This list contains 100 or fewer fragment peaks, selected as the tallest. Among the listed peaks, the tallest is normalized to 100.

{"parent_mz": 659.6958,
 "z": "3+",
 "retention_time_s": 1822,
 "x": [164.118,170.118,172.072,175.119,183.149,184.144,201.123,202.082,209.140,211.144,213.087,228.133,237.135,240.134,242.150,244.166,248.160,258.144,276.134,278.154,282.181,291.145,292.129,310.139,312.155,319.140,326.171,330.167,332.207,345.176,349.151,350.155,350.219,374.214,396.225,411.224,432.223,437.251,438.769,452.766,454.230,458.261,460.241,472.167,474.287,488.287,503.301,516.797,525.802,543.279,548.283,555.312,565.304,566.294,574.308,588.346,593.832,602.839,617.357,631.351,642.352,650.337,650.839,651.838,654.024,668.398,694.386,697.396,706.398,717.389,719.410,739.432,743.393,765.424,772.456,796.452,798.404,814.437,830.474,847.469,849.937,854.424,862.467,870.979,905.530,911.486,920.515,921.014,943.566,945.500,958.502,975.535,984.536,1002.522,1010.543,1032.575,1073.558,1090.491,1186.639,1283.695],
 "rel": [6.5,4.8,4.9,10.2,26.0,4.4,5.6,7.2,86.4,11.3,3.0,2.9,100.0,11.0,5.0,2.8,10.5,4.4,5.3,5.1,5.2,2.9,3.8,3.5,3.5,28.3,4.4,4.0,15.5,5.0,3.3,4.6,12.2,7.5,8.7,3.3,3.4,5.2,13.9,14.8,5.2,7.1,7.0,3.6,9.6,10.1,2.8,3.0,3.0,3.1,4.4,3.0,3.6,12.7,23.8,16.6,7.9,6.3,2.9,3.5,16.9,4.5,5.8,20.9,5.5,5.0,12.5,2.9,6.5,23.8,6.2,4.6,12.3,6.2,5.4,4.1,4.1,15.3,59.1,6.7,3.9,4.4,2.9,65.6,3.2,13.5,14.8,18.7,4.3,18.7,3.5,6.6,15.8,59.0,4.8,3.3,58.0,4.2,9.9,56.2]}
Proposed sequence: HVLSEKPIAGDLEK(+86.04)AQR (90%)
Formula: C86H145N25O28
Calculated monoisotopic mass: 1976.0691 Da
Matched intensity: 73%
Bonds covered: 15 of 16
Measured neutral mass: 1976.066 Da
Peak annotations: y1 = 175.119; int(PI-CO) = 183.149; int(LS) = 201.123; a2 = 209.140; int(PI) = 211.144; b2 = 237.135; int(EK-H2O) = 240.134; int(IAG) = 242.150; int(EK) = 258.144; int(PIA) = 282.181; int(LSE-H2O) = 312.155; int(LSE) = 330.167; b3-H2O = 332.207; int(SEK) = 345.176; b3 = 350.219; y3 = 374.214; b7²⁺ = 396.225; b4 = 437.251; b8²⁺ = 452.766; int(PIAGD) = 454.230; int(LSEK) = 458.261; b9²⁺ = 488.287; b10²⁺ = 516.797; int(EK(+86.04)AQ) = 543.279; b5-H2O = 548.283; b11-H2O²⁺ = 565.304; b5 = 566.294; b11²⁺ = 574.308; y4 = 588.346; y11²⁺ = 642.352; p-NH3³⁺ = 654.024; b6 = 694.386; y12-H2O²⁺ = 697.396; y12²⁺ = 706.398; y5 = 717.389; y14²⁺ = 814.437; y6 = 830.474; y15-NH3²⁺ = 862.467; y15²⁺ = 870.979; y16²⁺ = 920.515; y16²⁺ 13C = 921.014; y7 = 945.500; y8 = 1002.522; b10 = 1032.575; y9 = 1073.558; y10 = 1186.639; y11 = 1283.695

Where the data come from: Experimental condition: organism: Botrytis cinerea; strain: B05.10; material: mycelium; genotype: wild type; medium: YEPD; extract: anti-lactyllysine enriched tryptic peptides. The protease here was trypsin. Instrument: Q Exactive HF, HCD.